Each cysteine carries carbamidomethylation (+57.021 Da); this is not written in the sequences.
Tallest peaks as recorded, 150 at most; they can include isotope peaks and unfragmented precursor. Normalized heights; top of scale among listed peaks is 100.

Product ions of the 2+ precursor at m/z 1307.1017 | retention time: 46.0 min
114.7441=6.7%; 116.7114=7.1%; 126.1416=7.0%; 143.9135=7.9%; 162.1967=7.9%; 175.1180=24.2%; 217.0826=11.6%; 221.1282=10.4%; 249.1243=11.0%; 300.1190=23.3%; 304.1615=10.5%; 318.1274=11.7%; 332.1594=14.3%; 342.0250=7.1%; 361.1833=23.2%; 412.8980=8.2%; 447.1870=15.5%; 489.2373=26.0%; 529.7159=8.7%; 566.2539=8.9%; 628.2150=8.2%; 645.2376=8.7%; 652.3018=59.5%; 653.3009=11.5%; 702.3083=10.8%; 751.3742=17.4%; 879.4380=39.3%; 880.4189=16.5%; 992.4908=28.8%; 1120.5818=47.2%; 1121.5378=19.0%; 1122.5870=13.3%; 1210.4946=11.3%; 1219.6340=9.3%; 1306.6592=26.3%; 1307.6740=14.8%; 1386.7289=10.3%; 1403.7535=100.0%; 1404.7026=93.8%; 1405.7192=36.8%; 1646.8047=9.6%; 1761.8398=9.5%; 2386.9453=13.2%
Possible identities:
* SETFTTADDNQPSVQIQVYQGER [firm, 99%]
PTMs: none; Theoretical neutral mass: 2612.1991 Da; Protein match: Chaperone protein DnaK (dnaK, P9WMJ9); Observed mass: 2612.189 Da
Peak identities: y1 = 175.1180; b2 = 217.0826; int TF-CO = 221.1282; int TF = 249.1243; b3-H2O = 300.1190; y2 = 304.1615; b3 = 318.1274; y3 = 361.1833; b4-H2O = 447.1870; y4 = 489.2373; b5 = 566.2539; y5 = 652.3018; y5 M+1 = 653.3009; y6 = 751.3742; y7 = 879.4380; y9 = 1120.5818; b11 = 1210.4946; y10 = 1219.6340; y12-NH3 = 1386.7289; y12 = 1403.7535

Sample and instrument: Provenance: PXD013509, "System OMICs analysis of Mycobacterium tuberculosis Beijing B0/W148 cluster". The sample under study is from Mycobacterium tuberculosis. Cells grown statically in Middlebrook 7H9 with OADC, bead-beating lysis, SDS/DTT, 1D SDS-PAGE, in-gel trypsin digestion (fractionated or total load), C18 cleanup; nano-LC C18 with Q Exactive HF, data-dependent top-25 HCD. The sample: material: cells; medium: Middlebrook 7H9 with OADC; extract: whole-cell lysate, in-gel trypsin digest. Digestion enzyme: trypsin.